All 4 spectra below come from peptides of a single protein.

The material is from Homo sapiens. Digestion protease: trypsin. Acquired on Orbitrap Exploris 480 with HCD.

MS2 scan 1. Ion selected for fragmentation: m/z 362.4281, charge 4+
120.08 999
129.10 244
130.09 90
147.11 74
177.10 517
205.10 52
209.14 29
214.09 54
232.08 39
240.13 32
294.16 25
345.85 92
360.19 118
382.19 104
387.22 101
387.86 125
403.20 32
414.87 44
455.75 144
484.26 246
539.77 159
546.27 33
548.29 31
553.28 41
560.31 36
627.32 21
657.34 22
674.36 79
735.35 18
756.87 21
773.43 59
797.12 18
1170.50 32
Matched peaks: F immonium 120.08; y1-H2O 129.10; y1-NH3 130.09; y1 147.11; a2 177.10; b2 205.10; int. GHV 294.16; y6^2 387.22; y10^3 414.87; y7^2 455.75; y8^2 484.26; y9-NH3^2 539.77; y9^2 548.29; y4 560.31; y5-NH3 657.34; y5 674.36; y6 773.43
Hits: {"GFM[Oxidation]QGHVNRQEK": "near certain"}

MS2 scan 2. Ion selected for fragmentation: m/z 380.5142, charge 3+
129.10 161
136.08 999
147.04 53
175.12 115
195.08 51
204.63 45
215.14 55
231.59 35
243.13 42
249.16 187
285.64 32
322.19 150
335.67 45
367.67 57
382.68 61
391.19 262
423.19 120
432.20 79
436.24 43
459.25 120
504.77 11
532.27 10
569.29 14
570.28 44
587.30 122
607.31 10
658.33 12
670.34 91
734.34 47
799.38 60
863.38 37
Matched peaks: Y immonium 136.08; y1 175.12; int. IE-CO 215.14; int. IE 243.13; a2 249.16; y4-NH3^2 285.64; y2 322.19; y5-CH4SO^2 335.67; y5^2 367.67; y6-H2O^2 423.19; y6^2 432.20; y3 459.25; y4-H2O 569.29; y4-NH3 570.28; y4 587.30; y5-CH4SO 670.34; y5 734.34; y6-CH4SO 799.38; y6 863.38
Hits: {"YIEM[Oxidation]QHFR": "near certain"}

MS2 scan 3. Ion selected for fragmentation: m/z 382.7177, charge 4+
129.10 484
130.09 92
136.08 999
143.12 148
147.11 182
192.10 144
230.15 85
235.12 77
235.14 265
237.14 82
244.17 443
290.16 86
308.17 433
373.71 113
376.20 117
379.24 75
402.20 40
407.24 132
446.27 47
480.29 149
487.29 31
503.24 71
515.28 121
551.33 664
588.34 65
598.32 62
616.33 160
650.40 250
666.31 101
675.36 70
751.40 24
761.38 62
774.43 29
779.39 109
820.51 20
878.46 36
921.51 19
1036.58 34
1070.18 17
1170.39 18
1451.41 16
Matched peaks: y1-H2O 129.10; y1-NH3 130.09; Y immonium 136.08; y1 147.11; int. TK 230.15; int. HP 235.12; a2 235.14; int. VH 237.14; y2 244.17; int. AVH 308.17; int. KTDG 402.20; int. VAVH 407.24; y4 480.29; y5 551.33; y6 650.40; y8 820.51; b8 878.46; y10 1036.58
Hits: {"VYTKTDGLVAVHPK": "near certain"}

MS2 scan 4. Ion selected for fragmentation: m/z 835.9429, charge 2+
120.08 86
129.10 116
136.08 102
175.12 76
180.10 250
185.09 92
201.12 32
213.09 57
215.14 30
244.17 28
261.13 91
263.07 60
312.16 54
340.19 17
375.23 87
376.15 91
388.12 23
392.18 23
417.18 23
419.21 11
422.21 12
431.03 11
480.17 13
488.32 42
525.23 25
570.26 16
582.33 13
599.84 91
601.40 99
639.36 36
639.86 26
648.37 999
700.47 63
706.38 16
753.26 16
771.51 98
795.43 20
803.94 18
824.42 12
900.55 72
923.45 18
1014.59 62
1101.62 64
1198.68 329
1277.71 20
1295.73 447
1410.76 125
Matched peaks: y1 175.12; int. PS 185.09; int. LS 201.12; int. DP 213.09; b2 261.13; int. M[Oxidation]D 263.07; b3-CH4SO 312.16; y3 375.23; b3 376.15; y4 488.32; int. PPSNE 525.23; b5 570.26; y11^2 599.84; y5 601.40; y12-H2O^2 639.36; y12-NH3^2 639.86; y12^2 648.37; y6 700.47; y7 771.51; parent-CH4SO^2 803.94; y8 900.55; y9 1014.59; y10 1101.62; y11 1198.68; y12-H2O 1277.71; y12 1295.73; y13 1410.76
Hits: {"LM[Oxidation]DPPSNEAVLLSIR": "near certain"}

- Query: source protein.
  ATP-dependent DNA/RNA helicase DHX36 (DHX36, Q9H2U1).

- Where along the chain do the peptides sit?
  YIEMQHFR (197-204), GFMQGHVNRQEK (421-432), LMDPPSNEAVLLSIR (658-672), VYTKTDGLVAVHPK (859-872).

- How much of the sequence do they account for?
  They cover 49 of 1008 residues (5%).